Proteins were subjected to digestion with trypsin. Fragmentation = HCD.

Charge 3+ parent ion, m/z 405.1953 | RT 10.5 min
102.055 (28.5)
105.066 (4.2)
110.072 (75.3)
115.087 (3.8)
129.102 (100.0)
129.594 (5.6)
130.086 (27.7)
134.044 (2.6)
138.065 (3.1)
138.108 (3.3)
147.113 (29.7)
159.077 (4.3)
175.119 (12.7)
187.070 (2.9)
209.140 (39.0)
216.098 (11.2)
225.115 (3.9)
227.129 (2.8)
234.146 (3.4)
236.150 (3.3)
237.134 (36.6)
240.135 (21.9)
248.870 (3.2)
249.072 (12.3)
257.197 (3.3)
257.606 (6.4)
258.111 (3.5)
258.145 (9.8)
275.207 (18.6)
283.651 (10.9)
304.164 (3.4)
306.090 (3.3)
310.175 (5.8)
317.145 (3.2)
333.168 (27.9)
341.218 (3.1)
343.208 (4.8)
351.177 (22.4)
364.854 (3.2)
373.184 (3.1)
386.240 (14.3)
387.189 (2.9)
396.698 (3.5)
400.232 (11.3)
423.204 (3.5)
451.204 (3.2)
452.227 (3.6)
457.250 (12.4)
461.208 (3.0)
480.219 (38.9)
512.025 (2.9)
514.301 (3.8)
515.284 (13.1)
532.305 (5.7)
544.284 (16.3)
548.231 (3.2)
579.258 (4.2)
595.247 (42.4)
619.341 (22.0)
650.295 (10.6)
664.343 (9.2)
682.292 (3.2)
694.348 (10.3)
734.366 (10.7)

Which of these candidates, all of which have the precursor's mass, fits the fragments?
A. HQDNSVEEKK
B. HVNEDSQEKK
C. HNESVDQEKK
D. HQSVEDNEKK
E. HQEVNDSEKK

B.

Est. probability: 99%
Fragment matches: 147.113 = y1, 275.207 = y2, 138.108 = y2 2+, 532.305 = y4, 619.341 = y5, 310.175 = y5 2+, 734.366 = y6, 237.134 = b2, 351.177 = b3, 480.219 = b4, 595.247 = b5, 129.102 = y1-H2O, 130.086 = y1-NH3, 257.197 = y2-H2O, 129.594 = y2-NH3 2+, 386.240 = y3-H2O, 514.301 = y4-H2O, 515.284 = y4-NH3, 258.145 = y4-NH3 2+, 423.204 = y7-H2O 2+, 333.168 = b3-H2O, 209.140 = a2, 452.227 = a4, 216.098 = int SQ, 102.055 = Imm-E, 110.072 = Imm-H